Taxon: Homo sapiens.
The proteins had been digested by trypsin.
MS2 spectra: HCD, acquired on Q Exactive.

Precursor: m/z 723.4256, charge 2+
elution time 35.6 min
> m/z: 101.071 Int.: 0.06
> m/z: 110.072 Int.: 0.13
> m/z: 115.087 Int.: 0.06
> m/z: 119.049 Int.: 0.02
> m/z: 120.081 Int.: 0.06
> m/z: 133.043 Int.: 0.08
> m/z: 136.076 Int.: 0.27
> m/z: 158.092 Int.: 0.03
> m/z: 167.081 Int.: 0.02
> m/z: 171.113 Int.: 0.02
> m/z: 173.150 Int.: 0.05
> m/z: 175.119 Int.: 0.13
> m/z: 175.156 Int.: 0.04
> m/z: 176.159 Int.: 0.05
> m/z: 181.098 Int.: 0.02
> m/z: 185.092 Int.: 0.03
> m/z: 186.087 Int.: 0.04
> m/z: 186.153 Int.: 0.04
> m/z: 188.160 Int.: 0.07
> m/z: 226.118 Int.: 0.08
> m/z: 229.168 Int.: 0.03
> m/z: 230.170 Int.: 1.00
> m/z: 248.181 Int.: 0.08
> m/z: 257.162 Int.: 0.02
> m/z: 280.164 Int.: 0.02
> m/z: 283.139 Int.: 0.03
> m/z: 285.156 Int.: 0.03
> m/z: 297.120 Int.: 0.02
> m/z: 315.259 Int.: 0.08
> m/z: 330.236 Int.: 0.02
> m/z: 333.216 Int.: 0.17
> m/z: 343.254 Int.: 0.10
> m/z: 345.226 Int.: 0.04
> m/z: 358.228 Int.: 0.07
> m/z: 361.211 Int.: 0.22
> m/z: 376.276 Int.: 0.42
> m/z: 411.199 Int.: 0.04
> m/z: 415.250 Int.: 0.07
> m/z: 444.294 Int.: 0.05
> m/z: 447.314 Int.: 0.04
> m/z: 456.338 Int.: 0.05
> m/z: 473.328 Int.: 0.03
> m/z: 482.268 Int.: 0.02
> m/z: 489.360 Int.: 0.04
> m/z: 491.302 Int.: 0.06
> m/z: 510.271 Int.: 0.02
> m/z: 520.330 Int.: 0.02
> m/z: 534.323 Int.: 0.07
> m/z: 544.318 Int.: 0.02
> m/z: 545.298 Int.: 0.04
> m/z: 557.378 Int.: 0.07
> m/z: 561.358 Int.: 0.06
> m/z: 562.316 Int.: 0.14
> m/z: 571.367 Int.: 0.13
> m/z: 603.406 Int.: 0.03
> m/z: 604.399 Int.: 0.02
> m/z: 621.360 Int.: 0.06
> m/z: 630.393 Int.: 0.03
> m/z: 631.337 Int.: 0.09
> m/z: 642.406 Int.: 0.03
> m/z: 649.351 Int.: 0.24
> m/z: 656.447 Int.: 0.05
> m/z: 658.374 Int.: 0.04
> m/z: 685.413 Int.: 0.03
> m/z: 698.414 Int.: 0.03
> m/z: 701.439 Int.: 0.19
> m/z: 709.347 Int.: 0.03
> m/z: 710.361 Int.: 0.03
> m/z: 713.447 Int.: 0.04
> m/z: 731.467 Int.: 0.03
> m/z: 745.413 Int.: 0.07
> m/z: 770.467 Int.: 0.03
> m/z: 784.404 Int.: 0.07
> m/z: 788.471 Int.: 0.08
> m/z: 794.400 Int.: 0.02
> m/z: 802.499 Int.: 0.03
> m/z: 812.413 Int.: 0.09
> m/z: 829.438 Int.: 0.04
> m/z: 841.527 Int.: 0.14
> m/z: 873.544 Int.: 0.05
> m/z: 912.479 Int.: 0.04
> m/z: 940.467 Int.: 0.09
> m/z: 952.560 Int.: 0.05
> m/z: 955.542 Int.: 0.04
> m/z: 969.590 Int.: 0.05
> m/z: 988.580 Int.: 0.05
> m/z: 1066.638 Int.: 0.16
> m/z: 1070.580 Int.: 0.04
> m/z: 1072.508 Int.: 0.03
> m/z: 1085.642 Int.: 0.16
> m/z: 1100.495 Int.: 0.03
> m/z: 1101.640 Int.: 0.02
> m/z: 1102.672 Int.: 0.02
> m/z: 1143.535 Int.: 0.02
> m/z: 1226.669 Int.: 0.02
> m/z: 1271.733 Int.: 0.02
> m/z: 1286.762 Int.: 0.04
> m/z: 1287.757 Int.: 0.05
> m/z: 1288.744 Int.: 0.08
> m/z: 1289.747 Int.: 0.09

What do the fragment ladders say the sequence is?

The neutral mass calculated from the precursor m/z 723.4256 and charge 2+ is 1444.837 Da.

y series read C-terminus first; origin at water plus a proton (19.018):
y1 376.276: +357.258 = K(+229.16)
y2 491.302: +115.026 = D
y4 701.439: +210.137 = possibly L/I + P
y5 788.471: +87.032 = S
y7 988.580: +200.109 = possibly L/I + S, or T + V
y8 1085.642: +97.062 = P
Delta mass, final y ion to intact peptide (MH+): 360.20 = M with the terminal +229.16

b ions read from the N-terminal end; the starting point is a proton (1.007):
b1 361.211: +360.204 = M with the terminal +229.16
b3 545.298: +184.087 = possibly P + S
b4 658.374: +113.076 = L/I
b5 745.413: +87.039 = S
b7 955.542: +210.129 = possibly L/I + P
b8 1070.580: +115.038 = D
From the last b ion to the whole peptide (MH+ - H2O): 357.25 = K(+229.16)

Across the two ladders, b 545.298 to the complement of y 988.580: 87.03 = S

Together the steps give (tmt)-MPSLS[210.129 Da]DK(tmt), with each open stretch written as its mass. I and L are not distinguished.

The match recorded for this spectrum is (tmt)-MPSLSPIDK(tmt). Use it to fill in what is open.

210.129 = PI (calculated 210.137)
Total: 1444.837 Da calculated, 1444.837 Da from the precursor.

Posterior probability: 99%
Interpreted peaks: 230.170 tag ion, 333.216 a(1), 361.211 b(1), 376.276 y(1), 491.302 y(2), 534.323 y(8)-H2O^2, 545.298 b(3), 658.374 b(4), 701.439 y(4), 745.413 b(5), 770.467 y(5)-H2O, 788.471 y(5), 955.542 b(7), 988.580 y(7), 1070.580 b(8), 1085.642 y(8)
Likely co-fragmented peptide: (tmt)-ILDAAGANLK(tmt), 2+, precursor 722.45. Ions: 456.338 b(2), 489.360 y(2), 571.367 b(3), 603.406 y(3), 642.406 b(4), 802.499 y(6), 1101.640 y(9)